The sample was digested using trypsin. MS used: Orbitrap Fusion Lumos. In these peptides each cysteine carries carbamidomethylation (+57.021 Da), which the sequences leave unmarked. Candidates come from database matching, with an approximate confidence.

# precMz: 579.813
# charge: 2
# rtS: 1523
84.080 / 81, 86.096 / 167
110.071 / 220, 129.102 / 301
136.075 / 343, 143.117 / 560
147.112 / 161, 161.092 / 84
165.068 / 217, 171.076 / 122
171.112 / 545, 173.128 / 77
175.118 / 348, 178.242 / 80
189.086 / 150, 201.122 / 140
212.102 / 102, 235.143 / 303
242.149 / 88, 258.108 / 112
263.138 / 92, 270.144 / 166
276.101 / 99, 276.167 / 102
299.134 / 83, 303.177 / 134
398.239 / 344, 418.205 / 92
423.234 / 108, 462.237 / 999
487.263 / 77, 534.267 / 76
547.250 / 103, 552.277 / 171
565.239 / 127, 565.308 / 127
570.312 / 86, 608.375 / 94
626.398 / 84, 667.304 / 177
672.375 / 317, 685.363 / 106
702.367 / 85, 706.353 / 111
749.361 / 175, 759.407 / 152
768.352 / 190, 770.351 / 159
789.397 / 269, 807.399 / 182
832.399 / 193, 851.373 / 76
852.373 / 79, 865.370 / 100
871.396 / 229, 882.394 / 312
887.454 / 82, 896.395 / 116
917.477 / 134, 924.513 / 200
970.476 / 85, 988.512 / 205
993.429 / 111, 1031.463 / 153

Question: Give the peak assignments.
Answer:
84.080 → imm(K-NH3)
86.096 → imm(L/I)
129.102 → y1-H2O
143.117 → a2
147.112 → y1
171.112 → b2
242.149 → b3
398.239 → y4-CH4SO
462.237 → y4
608.375 → y6-CH4SO
672.375 → y6
759.407 → y7
917.477 → y9
924.513 → y10-CH4SO
988.512 → y10

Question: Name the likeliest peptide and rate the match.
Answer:
1) AVAGTSPIPAM(ox)K, probability 99%
Probable second peptide in the scan: ADALSHYGVAR [z=2] - y1 175.118, b3 258.108, y5 565.308, y6 702.367, y7 789.397